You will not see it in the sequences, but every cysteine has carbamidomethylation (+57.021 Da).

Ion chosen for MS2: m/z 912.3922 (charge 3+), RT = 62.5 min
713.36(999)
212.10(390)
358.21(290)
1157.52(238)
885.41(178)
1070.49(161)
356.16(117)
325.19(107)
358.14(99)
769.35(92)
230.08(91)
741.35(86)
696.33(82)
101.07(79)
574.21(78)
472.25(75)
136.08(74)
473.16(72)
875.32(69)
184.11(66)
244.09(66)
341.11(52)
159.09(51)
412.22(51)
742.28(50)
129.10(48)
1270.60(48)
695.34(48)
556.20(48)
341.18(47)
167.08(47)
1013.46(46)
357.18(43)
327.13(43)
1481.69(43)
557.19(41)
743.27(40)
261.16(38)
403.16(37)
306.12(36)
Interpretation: NDQDTWDYTNPNLSGQGDPGSNPNK picked at isotope +1
Confidence in the match: fairly confident
Modified residues: none; Calculated mass: 2733.1539 Da; Cleavages seen: 15 of 24; Taxon: Homo sapiens; Measured neutral mass: 2734.155 Da (M+1 peak)
Labelled peaks:
mz,ion
101.07,immonium Q
129.10,y1-H2O
136.08,immonium Y
159.09,immonium W
184.11,int(NP-CO)
212.10,int(NP)
230.08,b2
244.09,int(DQ)
261.16,y2
325.19,int(PNL)
327.13,int(GDPG)
341.11,b3-NH3
341.18,y3-NH3
356.16,int(PGSN)
357.18,y7²⁺
358.14,b3
358.21,y3
403.16,int(DTW)
412.22,int(PNLS)
472.25,y4
473.16,b4
556.20,b5-H2O
557.19,b5-NH3
574.21,b5
695.34,y7-H2O
696.33,y7-NH3
713.36,y7
741.35,y15²⁺
742.28,b6-H2O
875.32,b7
885.41,y9
1013.46,y10
1070.49,y11
1157.52,y12
1270.60,y13
1481.69,y15

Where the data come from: Taxonomy: Homo sapiens. The sample: material: T lymphocyte nuclei; extract: TiO2 phosphopeptide enrichment; silac mix: resting vs IL-2 stimulated 5 min. The peptides come from proteins digested with trypsin. Fragmentation technique: HCD.